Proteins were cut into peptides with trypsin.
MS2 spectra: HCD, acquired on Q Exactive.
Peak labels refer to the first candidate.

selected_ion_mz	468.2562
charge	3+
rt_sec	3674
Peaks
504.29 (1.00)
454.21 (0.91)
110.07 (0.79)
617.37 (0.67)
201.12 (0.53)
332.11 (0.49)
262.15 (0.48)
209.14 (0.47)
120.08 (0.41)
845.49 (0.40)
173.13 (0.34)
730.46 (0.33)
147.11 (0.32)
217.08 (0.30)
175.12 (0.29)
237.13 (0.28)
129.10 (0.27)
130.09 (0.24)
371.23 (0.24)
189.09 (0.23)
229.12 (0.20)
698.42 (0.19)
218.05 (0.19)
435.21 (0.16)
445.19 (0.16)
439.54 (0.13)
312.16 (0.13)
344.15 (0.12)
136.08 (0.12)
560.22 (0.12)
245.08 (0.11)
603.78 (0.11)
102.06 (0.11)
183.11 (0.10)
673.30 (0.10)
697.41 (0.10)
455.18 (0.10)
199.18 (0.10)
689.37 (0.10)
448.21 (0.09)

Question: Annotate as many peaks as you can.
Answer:
y1 +R	175.12
y2 +S	262.15
y3 +K[GG]	504.29
y4 +L	617.37
y5 +L	730.46
y6 +D	845.49
b2 +LS	201.12
b4 +ED	445.19
b6 +ID	673.30
b2-H2O	183.11
b3-H2O	312.16
a2	173.13
int. SED	332.11
int. DID	344.15
imm. E	102.06

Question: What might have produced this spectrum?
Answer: LSEDIDLLK[GG]SR (confidence 99%)

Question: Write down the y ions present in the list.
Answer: y1, y2, y3, y4, y5 and y6.